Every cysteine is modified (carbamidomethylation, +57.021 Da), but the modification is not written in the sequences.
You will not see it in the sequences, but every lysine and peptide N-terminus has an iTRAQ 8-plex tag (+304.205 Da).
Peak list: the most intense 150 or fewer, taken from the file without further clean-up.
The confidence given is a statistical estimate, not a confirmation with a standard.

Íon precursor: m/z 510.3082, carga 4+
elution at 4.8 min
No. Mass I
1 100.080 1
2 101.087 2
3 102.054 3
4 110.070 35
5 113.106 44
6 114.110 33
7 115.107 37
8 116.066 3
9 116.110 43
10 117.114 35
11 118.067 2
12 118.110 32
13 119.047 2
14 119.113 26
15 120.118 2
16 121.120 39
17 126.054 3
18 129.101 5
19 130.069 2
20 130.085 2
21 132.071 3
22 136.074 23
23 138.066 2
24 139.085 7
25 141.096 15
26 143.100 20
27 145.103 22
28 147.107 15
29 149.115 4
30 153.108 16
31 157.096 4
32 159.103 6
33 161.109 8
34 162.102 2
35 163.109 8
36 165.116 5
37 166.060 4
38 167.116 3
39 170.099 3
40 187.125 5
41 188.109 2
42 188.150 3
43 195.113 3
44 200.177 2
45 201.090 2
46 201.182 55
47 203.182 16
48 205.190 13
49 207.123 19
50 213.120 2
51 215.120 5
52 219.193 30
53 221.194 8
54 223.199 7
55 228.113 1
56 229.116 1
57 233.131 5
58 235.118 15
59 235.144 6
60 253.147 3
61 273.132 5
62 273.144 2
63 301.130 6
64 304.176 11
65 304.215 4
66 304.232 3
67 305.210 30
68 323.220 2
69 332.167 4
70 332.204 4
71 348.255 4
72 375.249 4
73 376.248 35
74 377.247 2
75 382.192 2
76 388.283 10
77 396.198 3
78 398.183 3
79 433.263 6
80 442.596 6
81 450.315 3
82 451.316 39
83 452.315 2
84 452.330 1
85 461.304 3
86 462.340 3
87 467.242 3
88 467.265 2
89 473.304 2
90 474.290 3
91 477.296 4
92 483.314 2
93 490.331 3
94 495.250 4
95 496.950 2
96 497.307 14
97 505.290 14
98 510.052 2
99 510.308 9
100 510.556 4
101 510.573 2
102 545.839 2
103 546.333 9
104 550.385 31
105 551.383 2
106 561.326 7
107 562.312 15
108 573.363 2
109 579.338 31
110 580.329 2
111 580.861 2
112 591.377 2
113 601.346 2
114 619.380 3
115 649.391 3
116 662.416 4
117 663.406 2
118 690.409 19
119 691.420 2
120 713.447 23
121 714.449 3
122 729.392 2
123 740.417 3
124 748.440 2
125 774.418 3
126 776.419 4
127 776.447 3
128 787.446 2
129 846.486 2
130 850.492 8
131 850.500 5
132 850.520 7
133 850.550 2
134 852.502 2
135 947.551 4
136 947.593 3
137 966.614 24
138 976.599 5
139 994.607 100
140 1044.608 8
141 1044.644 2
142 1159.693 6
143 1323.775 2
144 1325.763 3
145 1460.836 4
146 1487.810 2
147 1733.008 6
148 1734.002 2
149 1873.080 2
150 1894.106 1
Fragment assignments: 451.32 -> y1, 550.39 -> y2, 713.45 -> y3, 850.50 -> y4, 947.55 -> y5, 1044.61 -> y6, 376.25 -> b1, 505.29 -> b2, 562.31 -> b3, 994.61 -> b4, 546.33 -> b5++, 1325.76 -> b7, 442.60 -> b7+++, 496.95 -> b8+++, 976.60 -> b4-H2O, 348.26 -> a1, 477.30 -> a2, 966.61 -> a4, 510.31 -> precursor++++, 332.17 -> PPH internal, 398.18 -> PHY internal, 102.05 -> immonium E, 110.07 -> immonium H, 136.07 -> immonium Y, 305.21 -> tag ion, 113.11 -> tag reporter, 114.11 -> tag reporter, 115.11 -> tag reporter, 116.11 -> tag reporter, 117.11 -> tag reporter, 118.11 -> tag reporter, 119.11 -> tag reporter, 120.12 -> tag reporter, 121.12 -> tag reporter, 377.25 -> b1 13C, 452.32 -> y1 13C, 510.56 -> precursor++++ 13C, 714.45 -> y3 13C
Peptide matches: {"AEGKPPHYVK": 0.99}
Modifications: only the fixed ones
Elemental formula: C73[13C]21H152N23[15N]3O23
Theoretical neutral mass: 2037.2139 Da
Precursor mass error: -5.0 ppm
Neutral mass: 2037.204 Da

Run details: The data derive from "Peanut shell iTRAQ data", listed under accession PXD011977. The sample analysed here came from Arachis hypogaea. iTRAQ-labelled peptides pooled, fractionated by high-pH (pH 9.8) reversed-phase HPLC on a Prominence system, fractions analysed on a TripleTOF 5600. Conditions of this sample: run type: fraction series; material: shell; extract: high-pH reversed-phase peptide fraction; itraq channels: mixed treatment conditions. Cleavage enzyme: trypsin. Analysis was carried out on TripleTOF 5600.